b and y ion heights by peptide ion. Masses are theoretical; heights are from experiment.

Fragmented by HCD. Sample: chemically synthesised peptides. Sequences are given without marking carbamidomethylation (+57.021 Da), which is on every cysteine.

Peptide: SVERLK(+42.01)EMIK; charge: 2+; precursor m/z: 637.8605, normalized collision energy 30
147.113 <729> y(1)
187.108 <110> b(2)
260.197 <270> y(2)
378.224 <70> b(6)^2+
391.237 <200> y(3)
442.745 <320> b(7)^2+
472.251 <30> b(4)
480.289 <100> y(7)^2+
508.266 <230> b(8)^2+
520.280 <50> y(4)
544.810 <30> y(8)^2+
585.336 <40> b(5)
690.385 <30> y(5)
755.441 <130> b(6)
803.470 <30> y(6)
884.484 <759> b(7)
1015.524 <999> b(8)
1088.613 <30> y(8)
1128.608 <699> b(9)

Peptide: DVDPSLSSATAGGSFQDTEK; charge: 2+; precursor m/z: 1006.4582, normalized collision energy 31
147.113 <70> y(1)
215.103 <210> b(2)
276.155 <40> y(2)
330.130 <280> b(3)
377.203 <200> y(3)
427.182 <90> b(4)
492.230 <260> y(4)
514.214 <120> b(5)
620.289 <180> y(5)
627.298 <200> b(6)
714.330 <160> b(7)
767.357 <210> y(6)
801.362 <30> b(8)
841.897 <360> y(17)^2+
854.389 <210> y(7)
872.400 <70> b(9)
911.411 <300> y(8)
968.432 <979> y(9)
973.447 <30> b(10)
1039.469 <579> y(10)
1140.517 <769> y(11)
1211.554 <450> y(12)
1298.586 <579> y(13)
1385.618 <999> y(14)
1498.702 <160> y(15)
1585.734 <120> y(16)
1682.787 <100> y(17)

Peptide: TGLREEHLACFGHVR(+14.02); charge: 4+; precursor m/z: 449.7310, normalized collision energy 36
159.076 <110> b(2)
189.135 <699> y(1)
213.135 <470> y(3)^2+
241.645 <140> y(4)^2+
288.203 <819> y(2)
315.180 <120> y(5)^2+
370.859 <40> y(9)^3+
395.195 <410> y(6)^2+
412.206 <729> b(7)^2+
425.262 <509> y(3)
428.262 <160> b(4)
430.713 <200> y(7)^2+
468.749 <350> b(8)^2+
482.283 <999> y(4)
487.255 <50> y(8)^2+
504.267 <430> b(9)^2+
555.785 <30> y(9)^2+
557.304 <240> b(5)
565.623 <40> y(14)^3+
584.282 <140> b(10)^2+
629.352 <809> y(5)
686.347 <679> b(6)
789.382 <450> y(6)
823.406 <509> b(7)
860.420 <500> y(7)
973.504 <50> y(8)
1007.527 <40> b(9)

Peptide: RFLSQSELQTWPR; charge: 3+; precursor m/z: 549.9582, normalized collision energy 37
175.119 <210> y(1)
272.172 <549> y(2)
304.177 <100> b(2)
360.195 <30> b(6)^2+
417.261 <290> b(3)
458.251 <310> y(3)
504.293 <260> b(4)
559.299 <819> y(4)
632.352 <410> b(5)
687.357 <749> y(5)
719.383 <250> b(6)
800.441 <470> y(6)
848.426 <999> b(7)
929.484 <100> y(7)
961.510 <120> b(8)
1016.516 <110> y(8)
1089.569 <20> b(9)

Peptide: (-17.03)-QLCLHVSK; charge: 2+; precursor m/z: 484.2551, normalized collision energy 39
147.113 <959> y(1)
225.123 <280> b(2)
234.145 <899> y(2)
235.640 <40> y(4)^2+
292.182 <30> y(5)^2+
333.213 <569> y(3)
372.197 <140> y(6)^2+
385.154 <999> b(3)
428.739 <20> y(7)^2+
470.272 <659> y(4)
498.238 <40> b(4)
583.356 <250> y(5)
635.297 <490> b(5)
734.365 <70> b(6)
743.387 <240> y(6)
821.397 <30> b(7)

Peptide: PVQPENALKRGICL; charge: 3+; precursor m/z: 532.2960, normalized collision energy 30
132.102 <30> y(1)
197.128 <270> b(2)
292.133 <80> y(2)
325.187 <230> b(3)
430.263 <10> y(7)^2+
465.781 <10> y(8)^2+
522.803 <60> y(9)^2+
551.282 <20> b(5)
587.324 <40> y(10)^2+
618.339 <50> y(5)
635.850 <999> y(11)^2+
652.378 <20> b(12)^2+
665.325 <30> b(6)
699.880 <350> y(12)^2+
732.393 <20> b(13)^2+
736.362 <20> b(7)
746.434 <70> y(6)
749.414 <260> y(13)^2+
859.518 <40> y(7)
930.555 <20> y(8)
1044.598 <20> y(9)
1173.641 <10> y(10)
1270.694 <40> y(11)

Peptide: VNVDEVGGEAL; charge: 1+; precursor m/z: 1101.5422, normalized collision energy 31
203.139 <50> y(2)
214.119 <629> b(2)
313.187 <250> b(3)
428.214 <310> b(4)
446.225 <100> y(5)
545.293 <170> y(6)
557.257 <999> b(5)
656.325 <330> b(6)
713.346 <140> b(7)
770.368 <110> b(8)
899.411 <160> b(9)
970.448 <70> b(10)